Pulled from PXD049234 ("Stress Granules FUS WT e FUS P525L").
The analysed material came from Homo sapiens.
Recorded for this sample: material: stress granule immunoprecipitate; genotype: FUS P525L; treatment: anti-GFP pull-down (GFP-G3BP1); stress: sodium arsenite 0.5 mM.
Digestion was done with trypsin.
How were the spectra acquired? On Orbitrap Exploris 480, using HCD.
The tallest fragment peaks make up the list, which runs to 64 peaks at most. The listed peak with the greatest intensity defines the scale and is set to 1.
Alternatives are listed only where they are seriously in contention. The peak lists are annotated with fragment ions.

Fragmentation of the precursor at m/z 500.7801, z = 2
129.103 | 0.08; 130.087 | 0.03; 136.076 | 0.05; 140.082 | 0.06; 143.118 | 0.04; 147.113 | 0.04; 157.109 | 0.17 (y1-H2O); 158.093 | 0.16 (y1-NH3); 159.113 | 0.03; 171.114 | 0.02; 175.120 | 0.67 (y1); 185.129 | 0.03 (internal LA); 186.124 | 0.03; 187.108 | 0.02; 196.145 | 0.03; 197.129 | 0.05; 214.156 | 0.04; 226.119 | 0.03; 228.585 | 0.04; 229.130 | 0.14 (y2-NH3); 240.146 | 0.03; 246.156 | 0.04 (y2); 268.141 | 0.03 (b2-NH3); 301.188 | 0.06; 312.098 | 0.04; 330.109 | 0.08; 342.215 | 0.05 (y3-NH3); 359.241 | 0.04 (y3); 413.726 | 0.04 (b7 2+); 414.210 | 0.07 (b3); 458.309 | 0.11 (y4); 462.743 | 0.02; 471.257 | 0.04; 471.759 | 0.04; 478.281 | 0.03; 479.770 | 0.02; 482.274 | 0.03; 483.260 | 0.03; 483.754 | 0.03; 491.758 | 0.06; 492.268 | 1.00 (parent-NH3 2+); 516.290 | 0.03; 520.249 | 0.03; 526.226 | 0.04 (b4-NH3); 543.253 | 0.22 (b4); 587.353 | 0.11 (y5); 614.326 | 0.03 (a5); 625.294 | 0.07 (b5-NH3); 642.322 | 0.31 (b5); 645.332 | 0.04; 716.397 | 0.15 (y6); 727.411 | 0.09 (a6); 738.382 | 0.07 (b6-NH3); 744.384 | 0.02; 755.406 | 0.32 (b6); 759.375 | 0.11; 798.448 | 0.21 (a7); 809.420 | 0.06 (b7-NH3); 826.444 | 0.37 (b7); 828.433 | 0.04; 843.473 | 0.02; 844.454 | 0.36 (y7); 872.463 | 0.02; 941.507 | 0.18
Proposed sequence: RQEEVLAR
ID confidence: confident
Formula: C41H73N15O14 | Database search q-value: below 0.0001 | Organism: Homo sapiens | Residues whose order the peaks leave open: none